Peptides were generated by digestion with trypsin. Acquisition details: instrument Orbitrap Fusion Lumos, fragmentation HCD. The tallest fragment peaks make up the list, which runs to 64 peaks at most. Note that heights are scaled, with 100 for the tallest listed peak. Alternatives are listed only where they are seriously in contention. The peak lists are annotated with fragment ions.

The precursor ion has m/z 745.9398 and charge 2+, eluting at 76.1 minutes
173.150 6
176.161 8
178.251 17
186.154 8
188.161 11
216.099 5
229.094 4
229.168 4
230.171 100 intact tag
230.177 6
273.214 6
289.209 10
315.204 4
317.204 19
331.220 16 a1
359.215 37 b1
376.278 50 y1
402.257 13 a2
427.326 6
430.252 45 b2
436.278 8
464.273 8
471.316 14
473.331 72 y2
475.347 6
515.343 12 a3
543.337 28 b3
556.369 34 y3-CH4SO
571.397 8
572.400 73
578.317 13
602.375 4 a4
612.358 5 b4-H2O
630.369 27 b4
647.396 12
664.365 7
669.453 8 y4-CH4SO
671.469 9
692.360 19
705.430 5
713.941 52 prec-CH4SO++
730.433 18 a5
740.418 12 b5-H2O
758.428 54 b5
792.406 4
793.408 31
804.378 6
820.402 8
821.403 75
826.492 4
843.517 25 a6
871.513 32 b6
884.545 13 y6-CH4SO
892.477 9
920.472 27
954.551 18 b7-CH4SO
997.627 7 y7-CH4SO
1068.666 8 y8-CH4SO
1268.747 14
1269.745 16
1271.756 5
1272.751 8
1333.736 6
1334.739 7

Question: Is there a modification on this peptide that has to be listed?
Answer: Yes, record a TMT 6/10/11-plex tag on the N-terminus, oxidation on M7 and a TMT 6/10/11-plex tag on K9.

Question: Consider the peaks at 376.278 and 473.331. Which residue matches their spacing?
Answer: Here the gap is 97.053, a match for proline (P) with its residue mass of 97.053.

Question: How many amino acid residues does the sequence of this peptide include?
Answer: Its length is 9 residues.

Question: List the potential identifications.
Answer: [TMT6plex]-EALSQIM[Oxidation]PK[TMT6plex] - 0.99